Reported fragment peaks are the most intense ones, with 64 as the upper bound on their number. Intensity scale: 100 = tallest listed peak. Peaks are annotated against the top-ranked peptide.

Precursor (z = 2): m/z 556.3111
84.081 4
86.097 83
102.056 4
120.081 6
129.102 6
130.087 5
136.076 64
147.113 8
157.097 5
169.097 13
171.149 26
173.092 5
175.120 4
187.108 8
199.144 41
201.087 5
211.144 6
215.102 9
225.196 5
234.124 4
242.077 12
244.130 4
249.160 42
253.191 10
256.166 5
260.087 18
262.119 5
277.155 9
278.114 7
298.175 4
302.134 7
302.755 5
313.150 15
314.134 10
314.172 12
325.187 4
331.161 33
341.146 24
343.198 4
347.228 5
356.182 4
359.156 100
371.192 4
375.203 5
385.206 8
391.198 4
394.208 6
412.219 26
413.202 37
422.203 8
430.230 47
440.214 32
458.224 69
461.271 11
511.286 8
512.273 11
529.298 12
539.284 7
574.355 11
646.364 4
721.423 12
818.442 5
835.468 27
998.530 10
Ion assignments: {"L/I immonium": 86.097, "Y immonium": 136.076, "a2+": 249.160, "y7+": 835.468, "y6+": 721.423, "y4+": 461.271, "y5+": 574.355, "y8+": 998.530, "b2+": 277.155, "y1+": 147.113, "y1-H2O+": 129.102, "F immonium": 120.081, "internal-NFI": 375.203, "y1-NH3+": 130.087, "y3+": 347.228, "y7-NH3+": 818.442, "b3+": 391.198, "K-NH3 immonium": 84.081}
Suggested sequence: IYNFINTVK (prob. 0.98)
Modifications: none; Chemical formula: C53H82N12O14; Calculated mass: 1110.6073 Da; Error: +0.3 ppm; Matched intensity: 31%; Measured neutral mass: 1110.608 Da; Residues whose order the peaks leave open: T7-V8

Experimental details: Material from Drosophila melanogaster was analysed. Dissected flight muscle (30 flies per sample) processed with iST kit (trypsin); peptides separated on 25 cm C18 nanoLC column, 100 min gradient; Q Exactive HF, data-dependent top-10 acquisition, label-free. Enzyme: trypsin. The measurements used Q Exactive HF as the mass spectrometer and HCD for fragmentation.